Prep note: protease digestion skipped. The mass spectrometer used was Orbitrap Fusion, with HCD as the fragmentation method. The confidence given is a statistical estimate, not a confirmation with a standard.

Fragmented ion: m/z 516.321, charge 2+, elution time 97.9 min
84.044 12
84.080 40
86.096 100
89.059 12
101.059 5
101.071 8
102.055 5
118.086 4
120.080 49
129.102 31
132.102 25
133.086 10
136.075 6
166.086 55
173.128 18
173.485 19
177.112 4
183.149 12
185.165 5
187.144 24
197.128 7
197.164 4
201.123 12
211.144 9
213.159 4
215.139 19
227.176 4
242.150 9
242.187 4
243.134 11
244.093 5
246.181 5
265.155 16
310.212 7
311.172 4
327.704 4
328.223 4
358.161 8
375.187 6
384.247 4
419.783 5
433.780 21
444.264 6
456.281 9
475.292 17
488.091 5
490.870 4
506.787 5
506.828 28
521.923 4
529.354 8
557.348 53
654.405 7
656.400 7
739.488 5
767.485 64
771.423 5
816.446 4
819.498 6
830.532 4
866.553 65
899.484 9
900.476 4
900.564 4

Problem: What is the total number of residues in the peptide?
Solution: It contains 9 residues.

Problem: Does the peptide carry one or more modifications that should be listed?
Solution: None to report.

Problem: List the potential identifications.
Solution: KLMAIPLVF - 99%

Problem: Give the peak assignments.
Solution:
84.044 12 ?
84.080 40 immonium K-NH3
86.096 100 immonium L/I
89.059 12 ?
101.059 5 ?
101.071 8 ?
102.055 5 ?
118.086 4 ?
120.080 49 immonium F
129.102 31 ?
132.102 25 ?
133.086 10 ?
136.075 6 ?
166.086 55 y1
173.128 18 ?
173.485 19 ?
177.112 4 ?
183.149 12 int. IP-CO
185.165 5 int. LV-CO
187.144 24 ?
197.128 7 ?
197.164 4 ?
201.123 12 ?
211.144 9 int. IP
213.159 4 int. LV
215.139 19 ?
227.176 4 ?
242.150 9 ?
242.187 4 b2
243.134 11 ?
244.093 5 ?
246.181 5 ?
265.155 16 y2
310.212 7 int. PLV
311.172 4 ?
327.704 4 b6^2
328.223 4 ?
358.161 8 ?
375.187 6 ?
384.247 4 b7^2
419.783 5 ?
433.780 21 b8^2
444.264 6 b4
456.281 9 ?
475.292 17 y4
488.091 5 ?
490.870 4 ?
506.787 5 ?
506.828 28 ?
521.923 4 ?
529.354 8 a5
557.348 53 b5
654.405 7 b6
656.400 7 ?
739.488 5 a7
767.485 64 b7
771.423 5 ?
816.446 4 ?
819.498 6 ?
830.532 4 ?
866.553 65 b8
899.484 9 ?
900.476 4 ?
900.564 4 ?

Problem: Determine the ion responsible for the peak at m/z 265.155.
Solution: The ion observed at m/z 265.155 is y2. It represents the last 2 residues (VF), charge 1+.

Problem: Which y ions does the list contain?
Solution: y1, y2 and y4.

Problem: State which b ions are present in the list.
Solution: b2, b4, b5, b6, b7 and b8.